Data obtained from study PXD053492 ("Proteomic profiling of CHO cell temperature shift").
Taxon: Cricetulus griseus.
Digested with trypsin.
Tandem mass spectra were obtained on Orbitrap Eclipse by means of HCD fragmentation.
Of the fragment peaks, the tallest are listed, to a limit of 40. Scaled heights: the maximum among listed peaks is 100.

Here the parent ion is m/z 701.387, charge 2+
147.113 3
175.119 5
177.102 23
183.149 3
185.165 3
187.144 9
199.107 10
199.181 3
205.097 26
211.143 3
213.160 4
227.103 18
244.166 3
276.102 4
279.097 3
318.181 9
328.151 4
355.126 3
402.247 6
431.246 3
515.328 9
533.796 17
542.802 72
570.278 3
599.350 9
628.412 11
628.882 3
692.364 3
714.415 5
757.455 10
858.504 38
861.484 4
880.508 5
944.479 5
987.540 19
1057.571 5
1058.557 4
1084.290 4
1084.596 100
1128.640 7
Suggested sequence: GFLPETELLNLR
Conf.: almost certain
Modifications: none
Molecular formula: C64H104N16O19
Monoisotopic mass: 1400.7664 Da
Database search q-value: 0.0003
Protein: Transketolase (Tkt, G3GUU5)
Residues: 90-101
Taxon: Cricetulus griseus
Precursor neutral mass: 1400.759 Da
Order not fixed by the main ion series: G1-F2, N10-L11
Annotated peaks: 175.119 y1 | 177.102 a2 | 183.149 internal LP-CO | 199.107 internal PE-CO | 205.097 b2 | 211.143 internal LP | 227.103 internal PE | 318.181 b3 | 328.151 internal PET | 402.247 y3 | 515.328 y4 | 533.796 y9-H2O++ | 542.802 y9++ | 570.278 internal PETEL | 599.350 y10++ | 628.412 y5 | 757.455 y6 | 858.504 y7 | 987.540 y8 | 1084.596 y9